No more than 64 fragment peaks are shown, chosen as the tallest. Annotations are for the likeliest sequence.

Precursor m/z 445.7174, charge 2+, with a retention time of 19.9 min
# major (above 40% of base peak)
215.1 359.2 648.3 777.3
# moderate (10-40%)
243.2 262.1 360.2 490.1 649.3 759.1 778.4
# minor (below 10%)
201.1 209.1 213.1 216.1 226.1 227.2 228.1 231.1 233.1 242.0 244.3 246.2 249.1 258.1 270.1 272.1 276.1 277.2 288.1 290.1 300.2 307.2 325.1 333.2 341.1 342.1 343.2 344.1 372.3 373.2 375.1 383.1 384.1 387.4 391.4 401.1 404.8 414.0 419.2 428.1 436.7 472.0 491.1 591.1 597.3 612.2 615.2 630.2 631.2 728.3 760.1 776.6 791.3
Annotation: 262.1 is y(2)+ | 359.2 is y(3)+ | 490.1 is y(4)+ | 648.3 is y(6)+ | 777.3 is y(7)+ | 243.2 is b(2)+ | 300.2 is b(3)+ | 401.1 is b(4)+ | 341.1 is y(3)-H2O+ | 630.2 is y(6)-H2O+ | 215.1 is a(2)+ | 272.1 is a(3)+ | 360.2 is y(3)+ isotope | 491.1 is y(4)+ isotope | 649.3 is y(6)+ isotope | 778.4 is y(7)+ isotope
Best hit: IEGTMPDK
Certainty: 99%
Other candidates: none
Mods: none | Molecular formula: C37H63N9O14S | Calculated monoisotopic mass: 889.4215 Da | Mass error: -1.4 ppm | Bond coverage: 6 of 7 | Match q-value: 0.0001 | Protein match: Tryptophan synthase beta chain (trpB, P07600) | Protein's organism: Bacillus subtilis | Stretches of unproven order: D7-K8

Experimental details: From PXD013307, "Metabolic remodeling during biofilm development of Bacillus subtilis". The sample was taken from Bacillus subtilis subsp. subtilis NCIB 3610 = ATCC 6051 = DSM 10. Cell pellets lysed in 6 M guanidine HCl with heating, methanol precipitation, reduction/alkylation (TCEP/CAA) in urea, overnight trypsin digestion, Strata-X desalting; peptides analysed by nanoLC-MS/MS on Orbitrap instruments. Proteins were cut into peptides with trypsin. These are HCD spectra. MS2 resolution: low (0.5 m/z tolerance).